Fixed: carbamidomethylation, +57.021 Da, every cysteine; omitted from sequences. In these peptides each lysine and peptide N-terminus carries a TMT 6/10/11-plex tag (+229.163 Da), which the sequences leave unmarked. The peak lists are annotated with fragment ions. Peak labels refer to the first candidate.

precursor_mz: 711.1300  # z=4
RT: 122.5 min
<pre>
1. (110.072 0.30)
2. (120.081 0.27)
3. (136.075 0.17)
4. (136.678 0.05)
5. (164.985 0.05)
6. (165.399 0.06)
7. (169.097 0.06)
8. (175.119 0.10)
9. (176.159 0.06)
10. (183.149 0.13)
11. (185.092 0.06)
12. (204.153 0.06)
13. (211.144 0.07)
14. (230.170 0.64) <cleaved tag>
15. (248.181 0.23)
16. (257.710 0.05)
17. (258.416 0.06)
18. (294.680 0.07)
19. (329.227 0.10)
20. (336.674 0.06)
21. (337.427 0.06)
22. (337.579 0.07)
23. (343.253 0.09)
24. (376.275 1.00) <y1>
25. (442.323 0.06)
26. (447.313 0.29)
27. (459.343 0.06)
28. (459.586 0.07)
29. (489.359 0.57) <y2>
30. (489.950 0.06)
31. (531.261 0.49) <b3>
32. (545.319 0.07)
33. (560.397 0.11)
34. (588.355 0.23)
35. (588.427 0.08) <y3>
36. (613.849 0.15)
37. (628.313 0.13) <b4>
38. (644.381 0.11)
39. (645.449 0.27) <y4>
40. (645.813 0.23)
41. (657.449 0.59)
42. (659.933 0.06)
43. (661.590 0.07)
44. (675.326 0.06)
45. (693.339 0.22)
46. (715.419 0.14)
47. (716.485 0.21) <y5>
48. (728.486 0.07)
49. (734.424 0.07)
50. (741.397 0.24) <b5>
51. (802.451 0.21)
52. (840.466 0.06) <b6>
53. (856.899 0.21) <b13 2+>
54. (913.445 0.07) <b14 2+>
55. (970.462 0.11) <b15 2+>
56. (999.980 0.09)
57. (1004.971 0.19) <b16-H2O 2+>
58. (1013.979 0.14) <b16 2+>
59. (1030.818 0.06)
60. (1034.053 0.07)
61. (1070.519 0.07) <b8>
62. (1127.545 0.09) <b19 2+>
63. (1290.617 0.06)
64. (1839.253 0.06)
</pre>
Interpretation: GEDPLVDDQNERDINSVAGVLK
Reliability: 99%
Modifications: only the fixed ones; Monoisotopic mass: 2840.4922 Da; Precursor error: -0.4 ppm; Share of listed intensity explained: 45%; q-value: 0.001; Precursor neutral mass: 2840.491 Da

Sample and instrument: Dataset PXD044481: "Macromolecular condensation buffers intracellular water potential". Sample organism: Mus musculus. Recorded for this sample: material: primary lung fibroblasts; tmt channels: control, hypoosmotic, hyperosmotic, low temperature, high temperature (duplicates) mixed in one run. The enzyme used for digestion was trypsin. Instrument: Q Exactive, HCD.